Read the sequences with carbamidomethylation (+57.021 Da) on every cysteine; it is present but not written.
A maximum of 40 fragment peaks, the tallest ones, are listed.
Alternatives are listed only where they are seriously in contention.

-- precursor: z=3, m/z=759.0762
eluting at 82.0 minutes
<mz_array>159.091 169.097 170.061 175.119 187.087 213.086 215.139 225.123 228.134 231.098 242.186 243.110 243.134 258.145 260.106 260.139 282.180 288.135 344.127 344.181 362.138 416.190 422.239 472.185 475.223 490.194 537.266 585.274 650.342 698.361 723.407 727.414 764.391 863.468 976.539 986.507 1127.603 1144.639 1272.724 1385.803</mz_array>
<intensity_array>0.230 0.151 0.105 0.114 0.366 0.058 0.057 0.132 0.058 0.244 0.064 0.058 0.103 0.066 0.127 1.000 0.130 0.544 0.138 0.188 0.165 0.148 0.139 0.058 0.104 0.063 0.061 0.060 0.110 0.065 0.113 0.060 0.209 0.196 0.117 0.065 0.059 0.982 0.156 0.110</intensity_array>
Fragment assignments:
mz,ion
422.24,y3 +FQK
537.27,y4 +D
650.34,y5 +L
764.39,y6 +N
863.47,y7 +V
976.54,y8 +I
1144.64,y10 +PA
1272.72,y11 +K
1385.80,y12 +L
288.14,b2 +TW
416.19,b3 +Q
258.15,y2-NH3
1127.60,y10-NH3
698.36,b12-NH3++
260.14,a2
169.10,internal-PA
213.09,internal-TE-H2O
215.14,internal-EI-CO
225.12,internal-EI-H2O
228.13,internal-NL
231.10,internal-TE
242.19,internal-LK
243.13,internal-EI
260.11,internal-QM
282.18,internal-PAI
344.13,internal-MTE-H2O
344.18,internal-TEI
362.14,internal-MTE
475.22,internal-MTEI
490.19,internal-QMTE
159.09,W immonium
Best hit: TWQMTEILKPAIVNLDFQK (prob. 99%)
Chemical formula: C105H167N25O29S; Calculated mass: 2274.2082 Da; Precursor mass error: -0.6 ppm; Backbone bonds with an ion: 11 of 18; Source protein: Acid ceramidase (DPMN_108681, A0A9D4K9A5); Position in protein: 183-201; Order taken from the database: T1-W2, M4-I7, P10-A11, F17-K19

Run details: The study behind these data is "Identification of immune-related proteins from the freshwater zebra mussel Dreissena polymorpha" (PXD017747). The sample under study is from Dreissena polymorpha. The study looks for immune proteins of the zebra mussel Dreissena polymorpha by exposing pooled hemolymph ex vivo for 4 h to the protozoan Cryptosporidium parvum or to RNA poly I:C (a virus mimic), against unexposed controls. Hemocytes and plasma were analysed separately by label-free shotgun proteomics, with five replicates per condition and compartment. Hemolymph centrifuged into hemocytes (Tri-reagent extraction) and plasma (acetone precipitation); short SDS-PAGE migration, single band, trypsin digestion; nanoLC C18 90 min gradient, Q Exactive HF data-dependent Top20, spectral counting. Digestion enzyme: trypsin. Spectrometer: Q Exactive HF.